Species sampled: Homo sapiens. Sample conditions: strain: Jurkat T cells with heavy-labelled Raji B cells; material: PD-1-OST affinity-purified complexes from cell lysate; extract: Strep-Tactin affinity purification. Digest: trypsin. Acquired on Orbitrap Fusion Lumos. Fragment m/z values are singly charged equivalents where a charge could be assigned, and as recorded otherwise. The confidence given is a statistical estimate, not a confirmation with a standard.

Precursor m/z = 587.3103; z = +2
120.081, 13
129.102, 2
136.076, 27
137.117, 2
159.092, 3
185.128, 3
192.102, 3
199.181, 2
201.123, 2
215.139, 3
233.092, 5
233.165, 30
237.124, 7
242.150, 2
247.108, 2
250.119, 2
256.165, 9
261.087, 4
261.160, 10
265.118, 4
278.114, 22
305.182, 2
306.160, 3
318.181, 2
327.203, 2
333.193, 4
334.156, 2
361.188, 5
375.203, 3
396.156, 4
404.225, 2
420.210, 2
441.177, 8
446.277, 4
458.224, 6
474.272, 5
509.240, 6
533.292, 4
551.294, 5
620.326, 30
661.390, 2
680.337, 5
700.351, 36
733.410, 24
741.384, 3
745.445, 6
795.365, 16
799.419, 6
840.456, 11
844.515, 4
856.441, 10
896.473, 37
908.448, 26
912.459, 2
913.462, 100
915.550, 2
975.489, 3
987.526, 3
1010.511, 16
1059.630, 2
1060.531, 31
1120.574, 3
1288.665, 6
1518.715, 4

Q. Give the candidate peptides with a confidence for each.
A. IFGGVLESDAR(+10.01)
Assignment confidence: secure, 99%
Other contenders: none

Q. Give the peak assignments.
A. {"y1": 185.128, "y2": 256.165, "y4": 458.224, "y6": 700.351, "y7": 799.419, "y8": 856.441, "y9": 913.462, "y10": 1060.531, "b2": 261.160, "b3": 318.181, "b4": 375.203, "b5": 474.272, "y8-NH3²⁺": 420.210, "a2": 233.165, "a5": 446.277, "internal-GGVL": 327.203, "internal-FGGV": 361.188, "F immonium": 120.081}

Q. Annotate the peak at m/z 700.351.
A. Peak m/z 700.351 -> y6: the last 6 residues (LESDAR), charge 1+.